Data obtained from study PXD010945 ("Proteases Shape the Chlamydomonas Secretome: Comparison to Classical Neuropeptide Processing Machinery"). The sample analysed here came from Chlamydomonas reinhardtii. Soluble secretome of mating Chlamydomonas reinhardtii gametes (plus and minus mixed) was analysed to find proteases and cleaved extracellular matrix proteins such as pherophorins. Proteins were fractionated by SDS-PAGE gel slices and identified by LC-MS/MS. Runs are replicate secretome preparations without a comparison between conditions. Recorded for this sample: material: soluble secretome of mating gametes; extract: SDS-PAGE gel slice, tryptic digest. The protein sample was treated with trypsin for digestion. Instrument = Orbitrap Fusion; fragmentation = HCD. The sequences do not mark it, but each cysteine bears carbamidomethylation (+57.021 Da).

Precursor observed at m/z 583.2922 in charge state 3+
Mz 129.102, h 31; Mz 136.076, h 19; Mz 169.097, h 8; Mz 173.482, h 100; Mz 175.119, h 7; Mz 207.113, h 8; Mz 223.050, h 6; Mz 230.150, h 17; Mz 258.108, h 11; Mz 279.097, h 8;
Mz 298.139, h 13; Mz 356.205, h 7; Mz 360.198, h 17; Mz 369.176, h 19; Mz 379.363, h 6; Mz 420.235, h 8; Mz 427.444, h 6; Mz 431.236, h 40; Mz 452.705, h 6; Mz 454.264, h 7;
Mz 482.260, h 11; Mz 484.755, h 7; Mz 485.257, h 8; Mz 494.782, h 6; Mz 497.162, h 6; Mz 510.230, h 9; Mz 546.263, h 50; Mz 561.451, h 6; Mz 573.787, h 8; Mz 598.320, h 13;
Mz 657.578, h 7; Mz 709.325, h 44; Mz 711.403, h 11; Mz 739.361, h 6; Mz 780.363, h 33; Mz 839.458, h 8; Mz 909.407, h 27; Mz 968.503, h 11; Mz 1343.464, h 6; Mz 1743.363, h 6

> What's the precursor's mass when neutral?
The calculation (m/z − 1.00728) × 3 returns 1746.855 Da.

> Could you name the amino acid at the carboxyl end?
Residue: arginine (R).

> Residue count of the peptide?
16 amino acid residues.

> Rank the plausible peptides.
TKPAEALQEAYDAGQR
Match probability: 99%

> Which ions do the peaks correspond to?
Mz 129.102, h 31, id unassigned; Mz 136.076, h 19, id immonium Y; Mz 169.097, h 8, id PA internal; Mz 173.482, h 100, id unassigned; Mz 175.119, h 7, id y1; Mz 207.113, h 8, id unassigned; Mz 223.050, h 6, id unassigned; Mz 230.150, h 17, id b2; Mz 258.108, h 11, id QE internal; Mz 279.097, h 8, id YD internal;
Mz 298.139, h 13, id PAE internal; Mz 356.205, h 7, id b7 2+; Mz 360.198, h 17, id y3; Mz 369.176, h 19, id PAEA internal; Mz 379.363, h 6, id unassigned; Mz 420.235, h 8, id b8 2+; Mz 427.444, h 6, id unassigned; Mz 431.236, h 40, id y4; Mz 452.705, h 6, id unassigned; Mz 454.264, h 7, id unassigned;
Mz 482.260, h 11, id PAEAL internal; Mz 484.755, h 7, id b9 2+; Mz 485.257, h 8, id b9 2+ iso1; Mz 494.782, h 6, id unassigned; Mz 497.162, h 6, id unassigned; Mz 510.230, h 9, id y9-H2O 2+; Mz 546.263, h 50, id y5; Mz 561.451, h 6, id unassigned; Mz 573.787, h 8, id unassigned; Mz 598.320, h 13, id b6;
Mz 657.578, h 7, id unassigned; Mz 709.325, h 44, id y6; Mz 711.403, h 11, id b7; Mz 739.361, h 6, id unassigned; Mz 780.363, h 33, id y7; Mz 839.458, h 8, id b8; Mz 909.407, h 27, id y8; Mz 968.503, h 11, id b9; Mz 1343.464, h 6, id unassigned; Mz 1743.363, h 6, id unassigned